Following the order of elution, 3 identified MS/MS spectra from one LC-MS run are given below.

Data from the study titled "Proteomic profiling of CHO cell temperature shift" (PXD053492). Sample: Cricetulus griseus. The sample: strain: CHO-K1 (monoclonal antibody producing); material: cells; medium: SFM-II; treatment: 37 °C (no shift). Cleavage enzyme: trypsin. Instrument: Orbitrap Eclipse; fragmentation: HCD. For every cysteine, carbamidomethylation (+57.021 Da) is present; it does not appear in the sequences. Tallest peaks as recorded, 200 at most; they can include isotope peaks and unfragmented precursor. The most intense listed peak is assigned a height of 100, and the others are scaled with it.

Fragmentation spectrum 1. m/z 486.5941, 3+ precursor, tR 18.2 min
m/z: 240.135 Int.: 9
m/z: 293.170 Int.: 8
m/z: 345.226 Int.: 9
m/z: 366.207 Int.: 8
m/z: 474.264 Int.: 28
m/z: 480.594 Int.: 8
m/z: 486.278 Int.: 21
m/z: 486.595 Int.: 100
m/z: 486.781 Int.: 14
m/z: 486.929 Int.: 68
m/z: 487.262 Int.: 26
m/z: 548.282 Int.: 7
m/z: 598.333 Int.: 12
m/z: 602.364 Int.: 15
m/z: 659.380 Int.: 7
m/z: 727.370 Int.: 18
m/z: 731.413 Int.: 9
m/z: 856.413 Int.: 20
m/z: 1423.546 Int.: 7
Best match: LRQEAEEKEVAR [high, 90%]
Elemental formula: C60H104N20O22
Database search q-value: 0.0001
Precursor neutral mass: 1456.760 Da
Order taken from the database: L1-A5, V10-R12
Assigned peaks:
m/z 293.170: y5-NH3(2+)
m/z 345.226: y3
m/z 366.207: y6(2+)
m/z 474.264: y4
m/z 480.594: precursor-H2O(3+)
m/z 486.595: precursor(3+)
m/z 486.929: precursor(3+) iso1
m/z 487.262: precursor(3+) iso2
m/z 548.282: b9-H2O(2+)
m/z 598.333: b5
m/z 602.364: y5
m/z 727.370: b6
m/z 731.413: y6
m/z 856.413: b7

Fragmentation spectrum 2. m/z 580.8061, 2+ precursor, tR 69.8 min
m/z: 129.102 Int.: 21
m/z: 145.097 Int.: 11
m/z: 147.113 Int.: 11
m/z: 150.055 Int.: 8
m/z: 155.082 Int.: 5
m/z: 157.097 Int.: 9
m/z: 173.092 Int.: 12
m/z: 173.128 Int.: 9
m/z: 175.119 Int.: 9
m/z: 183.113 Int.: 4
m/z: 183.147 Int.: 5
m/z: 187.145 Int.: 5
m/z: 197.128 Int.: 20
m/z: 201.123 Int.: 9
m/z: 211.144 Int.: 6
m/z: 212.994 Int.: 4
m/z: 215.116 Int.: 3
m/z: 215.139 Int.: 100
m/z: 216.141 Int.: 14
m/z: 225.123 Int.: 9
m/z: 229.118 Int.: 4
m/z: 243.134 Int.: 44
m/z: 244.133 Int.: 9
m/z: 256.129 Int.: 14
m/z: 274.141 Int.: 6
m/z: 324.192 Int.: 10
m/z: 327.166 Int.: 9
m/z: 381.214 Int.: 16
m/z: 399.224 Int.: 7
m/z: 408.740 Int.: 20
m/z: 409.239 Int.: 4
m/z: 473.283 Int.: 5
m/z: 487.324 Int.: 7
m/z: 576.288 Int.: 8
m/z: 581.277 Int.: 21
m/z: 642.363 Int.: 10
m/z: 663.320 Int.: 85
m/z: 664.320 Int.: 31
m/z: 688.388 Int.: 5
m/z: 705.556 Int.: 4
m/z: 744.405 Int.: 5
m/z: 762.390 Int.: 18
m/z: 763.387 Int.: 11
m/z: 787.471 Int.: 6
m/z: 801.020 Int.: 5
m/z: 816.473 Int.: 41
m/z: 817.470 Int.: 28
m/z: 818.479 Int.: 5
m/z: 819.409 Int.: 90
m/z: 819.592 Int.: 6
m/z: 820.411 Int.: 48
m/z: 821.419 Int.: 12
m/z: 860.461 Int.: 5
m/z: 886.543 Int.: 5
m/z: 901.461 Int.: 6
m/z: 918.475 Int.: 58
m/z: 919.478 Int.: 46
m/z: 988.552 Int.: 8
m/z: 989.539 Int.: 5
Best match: EIVGVSTNWR [very high, 99%]
Elemental formula: C51H81N15O16
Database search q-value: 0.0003
Precursor neutral mass: 1159.598 Da
Order taken from the database: E1-I2, T7-W9
Assigned peaks:
m/z 129.102: internal VG-CO
m/z 157.097: internal VG
m/z 175.119: y1
m/z 215.139: a2
m/z 216.141: a2 iso1
m/z 225.123: b2-H2O
m/z 243.134: b2
m/z 324.192: b3-H2O
m/z 381.214: b4-H2O
m/z 399.224: b4
m/z 576.288: y4
m/z 663.320: y5
m/z 664.320: y5 iso1
m/z 762.390: y6
m/z 763.387: y6 iso1
m/z 819.409: y7
m/z 820.411: y7 iso1
m/z 821.419: y7 iso2
m/z 918.475: y8
m/z 919.478: y8 iso1

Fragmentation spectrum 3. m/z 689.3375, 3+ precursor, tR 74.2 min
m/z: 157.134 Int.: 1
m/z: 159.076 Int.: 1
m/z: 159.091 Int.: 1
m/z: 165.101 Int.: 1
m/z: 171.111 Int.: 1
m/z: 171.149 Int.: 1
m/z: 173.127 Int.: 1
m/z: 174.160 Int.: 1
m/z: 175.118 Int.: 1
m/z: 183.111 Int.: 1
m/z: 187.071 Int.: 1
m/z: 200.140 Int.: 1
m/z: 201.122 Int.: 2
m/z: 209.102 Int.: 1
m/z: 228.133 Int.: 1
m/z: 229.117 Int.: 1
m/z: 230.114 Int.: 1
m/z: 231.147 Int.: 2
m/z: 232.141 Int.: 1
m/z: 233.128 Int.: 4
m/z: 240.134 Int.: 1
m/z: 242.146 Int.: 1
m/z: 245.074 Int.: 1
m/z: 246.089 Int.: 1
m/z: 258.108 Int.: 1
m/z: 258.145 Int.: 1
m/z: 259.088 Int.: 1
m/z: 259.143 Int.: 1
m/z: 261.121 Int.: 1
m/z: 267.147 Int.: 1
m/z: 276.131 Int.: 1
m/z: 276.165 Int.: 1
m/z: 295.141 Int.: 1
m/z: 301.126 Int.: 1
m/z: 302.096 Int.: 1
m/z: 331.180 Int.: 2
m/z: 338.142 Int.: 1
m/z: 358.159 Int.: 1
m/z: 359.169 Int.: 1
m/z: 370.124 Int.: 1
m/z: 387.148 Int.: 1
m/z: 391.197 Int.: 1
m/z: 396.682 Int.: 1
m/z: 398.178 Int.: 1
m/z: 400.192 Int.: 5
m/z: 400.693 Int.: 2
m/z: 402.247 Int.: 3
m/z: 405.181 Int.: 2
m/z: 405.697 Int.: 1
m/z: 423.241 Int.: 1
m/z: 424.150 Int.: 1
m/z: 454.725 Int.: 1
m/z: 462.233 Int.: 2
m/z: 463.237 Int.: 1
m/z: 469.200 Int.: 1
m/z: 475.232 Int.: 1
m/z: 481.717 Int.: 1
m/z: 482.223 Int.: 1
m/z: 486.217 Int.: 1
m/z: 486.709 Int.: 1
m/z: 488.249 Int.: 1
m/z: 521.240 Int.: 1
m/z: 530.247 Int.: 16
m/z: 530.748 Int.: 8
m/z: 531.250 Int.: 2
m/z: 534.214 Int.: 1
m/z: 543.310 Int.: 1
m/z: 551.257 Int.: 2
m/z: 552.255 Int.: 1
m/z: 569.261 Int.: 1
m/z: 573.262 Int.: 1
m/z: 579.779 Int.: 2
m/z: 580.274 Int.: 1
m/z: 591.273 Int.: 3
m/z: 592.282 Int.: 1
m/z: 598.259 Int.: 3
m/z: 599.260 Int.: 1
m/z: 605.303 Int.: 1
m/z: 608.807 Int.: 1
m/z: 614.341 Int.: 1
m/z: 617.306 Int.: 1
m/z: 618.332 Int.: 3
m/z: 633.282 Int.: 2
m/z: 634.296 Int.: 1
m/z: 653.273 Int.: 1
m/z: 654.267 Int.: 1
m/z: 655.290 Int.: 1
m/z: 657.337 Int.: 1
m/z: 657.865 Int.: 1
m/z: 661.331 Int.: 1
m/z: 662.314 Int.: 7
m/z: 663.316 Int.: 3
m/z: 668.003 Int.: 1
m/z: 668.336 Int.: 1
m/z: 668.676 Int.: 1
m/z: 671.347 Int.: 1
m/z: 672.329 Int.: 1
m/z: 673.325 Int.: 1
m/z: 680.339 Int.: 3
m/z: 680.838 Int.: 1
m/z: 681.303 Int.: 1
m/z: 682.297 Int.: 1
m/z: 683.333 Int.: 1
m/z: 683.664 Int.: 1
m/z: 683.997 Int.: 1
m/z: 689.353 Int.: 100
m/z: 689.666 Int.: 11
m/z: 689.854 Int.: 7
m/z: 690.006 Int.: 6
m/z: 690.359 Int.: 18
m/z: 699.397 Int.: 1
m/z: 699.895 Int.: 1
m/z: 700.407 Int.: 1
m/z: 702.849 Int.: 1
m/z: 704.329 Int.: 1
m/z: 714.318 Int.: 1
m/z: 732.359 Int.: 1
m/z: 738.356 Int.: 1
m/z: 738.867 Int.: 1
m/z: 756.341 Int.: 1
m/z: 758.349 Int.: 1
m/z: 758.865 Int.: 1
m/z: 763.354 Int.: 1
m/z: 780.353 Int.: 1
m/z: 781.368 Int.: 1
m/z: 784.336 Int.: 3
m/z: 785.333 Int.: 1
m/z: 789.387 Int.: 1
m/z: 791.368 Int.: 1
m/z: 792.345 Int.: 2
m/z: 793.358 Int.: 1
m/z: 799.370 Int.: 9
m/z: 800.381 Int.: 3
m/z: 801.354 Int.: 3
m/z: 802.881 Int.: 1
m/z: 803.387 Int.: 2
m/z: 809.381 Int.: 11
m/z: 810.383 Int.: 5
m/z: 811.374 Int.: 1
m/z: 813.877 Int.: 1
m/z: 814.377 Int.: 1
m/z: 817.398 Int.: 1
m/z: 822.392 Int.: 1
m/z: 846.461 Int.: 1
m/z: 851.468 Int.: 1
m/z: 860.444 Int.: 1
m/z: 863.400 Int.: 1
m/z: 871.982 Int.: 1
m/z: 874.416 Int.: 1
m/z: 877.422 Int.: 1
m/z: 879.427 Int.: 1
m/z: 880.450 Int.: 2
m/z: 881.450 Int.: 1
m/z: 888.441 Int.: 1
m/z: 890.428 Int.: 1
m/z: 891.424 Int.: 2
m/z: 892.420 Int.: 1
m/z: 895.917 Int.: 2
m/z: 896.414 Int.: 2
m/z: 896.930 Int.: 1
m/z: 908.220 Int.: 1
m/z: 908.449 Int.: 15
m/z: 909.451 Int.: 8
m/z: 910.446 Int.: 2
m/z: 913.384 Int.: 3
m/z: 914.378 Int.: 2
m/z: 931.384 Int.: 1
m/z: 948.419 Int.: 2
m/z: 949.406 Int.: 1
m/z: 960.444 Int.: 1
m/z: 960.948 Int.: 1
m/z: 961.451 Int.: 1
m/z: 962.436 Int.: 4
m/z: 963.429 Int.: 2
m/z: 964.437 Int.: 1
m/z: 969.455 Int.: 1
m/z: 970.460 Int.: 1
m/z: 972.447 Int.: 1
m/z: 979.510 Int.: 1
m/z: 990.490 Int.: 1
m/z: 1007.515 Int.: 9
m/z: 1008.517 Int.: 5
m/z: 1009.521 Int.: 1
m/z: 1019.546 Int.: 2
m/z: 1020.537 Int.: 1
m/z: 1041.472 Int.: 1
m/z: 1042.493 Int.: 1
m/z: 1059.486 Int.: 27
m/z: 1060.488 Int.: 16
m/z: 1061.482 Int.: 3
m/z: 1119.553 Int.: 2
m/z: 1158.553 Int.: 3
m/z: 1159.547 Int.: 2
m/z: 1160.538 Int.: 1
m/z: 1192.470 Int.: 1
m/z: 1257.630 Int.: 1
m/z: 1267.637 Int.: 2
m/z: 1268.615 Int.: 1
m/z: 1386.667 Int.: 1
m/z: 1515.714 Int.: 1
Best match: KFFQEEVVPYHAEWEK [very high, 99%]
Elemental formula: C99H136N22O27
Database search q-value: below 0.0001
Precursor neutral mass: 2064.991 Da
Order taken from the database: none
Assigned peaks:
m/z 159.091: Imm-W
m/z 201.122: internal EV-CO
m/z 209.102: internal HA
m/z 229.117: internal EV
m/z 230.114: internal QE-CO
m/z 233.128: internal PY-CO
m/z 258.108: internal QE
m/z 258.145: y2-H2O
m/z 259.143: b2-NH3
m/z 261.121: internal PY
m/z 267.147: b4-H2O(2+)
m/z 276.131: internal FQ
m/z 276.165: b2
m/z 295.141: internal FF
m/z 338.142: internal HAE
m/z 358.159: internal EEV
m/z 387.148: internal QEE
m/z 396.682: b6-NH3(2+)
m/z 400.192: y6(2+)
m/z 400.693: y6(2+) iso1
m/z 423.241: b3
m/z 454.725: b7(2+)
m/z 462.233: y3
m/z 463.237: y3 iso1
m/z 481.717: y7(2+)
m/z 482.223: y7(2+) iso1
m/z 486.217: internal QEEV
m/z 521.240: y8-H2O(2+)
m/z 530.247: y8(2+)
m/z 530.748: y8(2+) iso1
m/z 531.250: y8(2+) iso2
m/z 534.214: internal FQEE
m/z 573.262: y4-H2O
m/z 579.779: y9(2+)
m/z 591.273: y4
m/z 598.259: internal PYHAE
m/z 599.260: internal PYHAE iso1
m/z 662.314: y5
m/z 663.316: y5 iso1
m/z 680.339: b5
m/z 683.333: precursor-H2O(3+)
m/z 683.664: precursor-NH3(3+)
m/z 683.997: precursor-NH3(3+) iso1
m/z 702.849: b11(2+)
m/z 738.356: b12(2+)
m/z 758.349: y12(2+)
m/z 781.368: y6-H2O
m/z 784.336: internal PYHAEW
m/z 785.333: internal PYHAEW iso1
m/z 791.368: b6-H2O
m/z 792.345: b6-NH3
m/z 799.370: y6
m/z 802.881: b13(2+)
m/z 803.387: b13(2+) iso1
m/z 809.381: b6
m/z 810.383: b6 iso1
m/z 813.877: y13-NH3(2+)
m/z 814.377: y13-NH3(2+) iso1
m/z 822.392: y13(2+)
m/z 880.450: a7
m/z 881.450: a7 iso1
m/z 890.428: b7-H2O
m/z 891.424: b7-NH3
m/z 892.420: b7-NH3 iso1
m/z 895.917: b14(2+)
m/z 896.414: b14(2+) iso1
m/z 908.449: b7
m/z 909.451: b7 iso1
m/z 960.444: b15(2+)
m/z 960.948: b15(2+) iso1
m/z 961.451: b15(2+) iso2
m/z 962.436: y7
m/z 969.455: y15(2+)
m/z 990.490: b8-NH3
m/z 1007.515: b8
m/z 1008.517: b8 iso1
m/z 1009.521: b8 iso2
m/z 1041.472: y8-H2O
m/z 1059.486: y8
m/z 1060.488: y8 iso1
m/z 1061.482: y8 iso2
m/z 1158.553: y9
m/z 1159.547: y9 iso1
m/z 1257.630: y10
m/z 1267.637: b10
m/z 1386.667: y11
m/z 1515.714: y12